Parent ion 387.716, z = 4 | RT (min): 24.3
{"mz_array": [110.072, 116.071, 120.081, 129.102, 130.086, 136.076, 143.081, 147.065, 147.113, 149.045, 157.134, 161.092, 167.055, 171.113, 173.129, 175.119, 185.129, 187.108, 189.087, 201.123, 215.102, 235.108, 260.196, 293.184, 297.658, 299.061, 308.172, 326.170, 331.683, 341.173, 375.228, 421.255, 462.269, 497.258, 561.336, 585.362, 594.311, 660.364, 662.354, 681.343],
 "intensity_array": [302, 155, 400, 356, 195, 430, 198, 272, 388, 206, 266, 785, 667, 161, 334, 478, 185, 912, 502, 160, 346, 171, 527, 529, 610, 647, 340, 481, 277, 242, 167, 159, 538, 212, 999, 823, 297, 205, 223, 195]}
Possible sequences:
#1 GHLLYVALSPGQHR (prob. 90%)
Molecular formula: C70H110N22O18
Monoisotopic mass: 1546.8368 Da
Explained intensity: 21%
Bond coverage: 6 of 13
Source protein: Phosphoribosylformylglycinamidine synthase (PFAS, O15067)
Order taken from the database: G1-L3, Y5-L8, G11-H13
Explained peaks:
mz,ion
110.07,Imm-H
136.08,Imm-Y
175.12,y1
297.66,y5(2+)
308.17,b3
341.17,y6(2+)
421.26,b4
497.26,y4
594.31,y5
681.34,y6

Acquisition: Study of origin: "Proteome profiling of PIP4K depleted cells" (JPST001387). The sample was taken from Homo sapiens. Recorded for this sample: strain: U2OS; material: cells. The protease used was trypsin. Acquisition was done on Q Exactive.